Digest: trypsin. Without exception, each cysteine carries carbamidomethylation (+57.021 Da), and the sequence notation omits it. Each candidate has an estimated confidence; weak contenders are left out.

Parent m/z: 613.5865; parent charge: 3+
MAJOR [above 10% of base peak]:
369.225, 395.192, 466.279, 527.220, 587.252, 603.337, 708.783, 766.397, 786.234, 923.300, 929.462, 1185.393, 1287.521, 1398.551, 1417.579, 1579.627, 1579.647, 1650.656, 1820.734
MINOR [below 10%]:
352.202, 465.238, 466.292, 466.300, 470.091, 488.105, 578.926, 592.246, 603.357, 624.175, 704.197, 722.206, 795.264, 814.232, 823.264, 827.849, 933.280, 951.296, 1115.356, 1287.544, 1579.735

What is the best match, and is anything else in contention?
1. STAYEDY(ph)YYHPPPR (confidence 0.98)

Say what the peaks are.
369.225,y3
466.279,y4
603.337,y5
766.397,y6
929.462,y7
465.238,y7(2+)
1287.521,y9
708.783,y10(2+)
1579.627,y11
1650.656,y12
352.202,y3-NH3
1398.551,y10-H2O
488.105,internal EDY(ph)